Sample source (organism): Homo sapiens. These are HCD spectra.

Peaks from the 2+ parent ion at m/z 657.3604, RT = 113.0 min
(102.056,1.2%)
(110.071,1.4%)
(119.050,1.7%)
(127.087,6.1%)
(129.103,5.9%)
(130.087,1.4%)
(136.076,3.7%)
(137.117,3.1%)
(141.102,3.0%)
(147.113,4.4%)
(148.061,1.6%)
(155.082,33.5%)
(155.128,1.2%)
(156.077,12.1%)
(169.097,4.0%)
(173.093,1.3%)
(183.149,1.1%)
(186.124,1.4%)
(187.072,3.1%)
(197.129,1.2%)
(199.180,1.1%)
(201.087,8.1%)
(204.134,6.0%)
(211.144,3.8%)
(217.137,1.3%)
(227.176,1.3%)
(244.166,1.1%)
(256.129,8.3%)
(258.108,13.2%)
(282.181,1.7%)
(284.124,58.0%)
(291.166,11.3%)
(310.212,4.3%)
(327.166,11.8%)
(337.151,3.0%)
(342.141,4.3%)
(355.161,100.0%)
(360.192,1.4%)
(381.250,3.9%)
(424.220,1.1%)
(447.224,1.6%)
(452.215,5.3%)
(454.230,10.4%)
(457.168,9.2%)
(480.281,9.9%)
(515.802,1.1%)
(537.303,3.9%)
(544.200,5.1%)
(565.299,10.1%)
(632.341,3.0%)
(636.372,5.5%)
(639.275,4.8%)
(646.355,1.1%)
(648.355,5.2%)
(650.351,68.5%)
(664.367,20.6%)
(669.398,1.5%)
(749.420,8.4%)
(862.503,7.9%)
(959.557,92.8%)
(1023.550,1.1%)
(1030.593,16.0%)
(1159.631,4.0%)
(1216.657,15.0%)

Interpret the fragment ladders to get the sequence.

For the precursor at m/z 657.3604 in charge state 2+, the neutral mass is 1312.706 Da.

The y-ion series, read from the C-terminus, with a start of 19.018 (water plus a proton):
y1 147.113: +128.095 = K
y2 204.134: +57.021 = G
y3 291.166: +87.032 = S
y4 454.230: +163.064 = Y
y6 650.351: +196.121 = a gap that may be P + V (this step gives no order)
y7 749.420: +99.069 = V
y8 862.503: +113.083 = L/I
y9 959.557: +97.054 = P
y10 1030.593: +71.036 = A
y11 1159.631: +129.038 = E
y12 1216.657: +57.026 = G
From the end of the y ladder to the whole peptide (MH+): 97.06 = P

b ions read from the N-terminal end; the starting point is a proton (1.007):
b2 155.082: +154.075 = a gap that may be G + P (this step gives no order)
b3 284.124: +129.042 = E
b4 355.161: +71.037 = A
b5 452.215: +97.054 = P
b6 565.299: +113.084 = L/I
b7 664.367: +99.068 = V
b(n) 1023.550: +359.183 = a stretch of undetermined residues
Remainder from the last b ion to MH+ minus water: 272.15 = a stretch of undetermined residues

These steps get as far as PGEAPLV[196.121 Da]YSGK, leaving the gaps open. L stands for leucine or isoleucine, which have the same mass.

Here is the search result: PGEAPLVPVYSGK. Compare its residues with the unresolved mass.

196.121: PV, 196.121 by calculation
Calculated mass 1312.703 Da; observed 1312.706 Da.

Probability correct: 0.99
Peak assignments:
* 102.06 = immonium E
* 127.09 = a2
* 129.10 = y1-H2O
* 130.09 = y1-NH3
* 136.08 = immonium Y
* 141.10 = int(AP-CO)
* 147.11 = y1
* 155.08 = b2
* 169.10 = int(AP)
* 173.09 = int(EA-CO)
* 183.15 = int(PL-CO)
* 186.12 = y2-H2O
* 187.07 = int(GE)
* 197.13 = int(VP)
* 201.09 = int(EA)
* 204.13 = y2
* 211.14 = int(PL)
* 256.13 = a3
* 258.11 = int(GEA)
* 282.18 = int(APL)
* 284.12 = b3
* 291.17 = y3
* 310.21 = int(PLV)
* 327.17 = a4
* 337.15 = b4-H2O
* 355.16 = b4
* 360.19 = int(PVY)
* 381.25 = int(APLV)
* 424.22 = a5
* 447.22 = int(PVYS)
* 452.22 = b5
* 454.23 = y4
* 480.28 = y9^2
* 515.80 = y10^2
* 537.30 = a6
* 565.30 = b6
* 632.34 = y6-H2O
* 636.37 = a7
* 646.36 = b7-H2O
* 648.36 = precursor-H2O^2
* 650.35 = y6
* 664.37 = b7
* 669.40 = int(PLVPVY)
* 749.42 = y7
* 862.50 = y8
* 959.56 = y9
* 1023.55 = b10
* 1030.59 = y10
* 1159.63 = y11
* 1216.66 = y12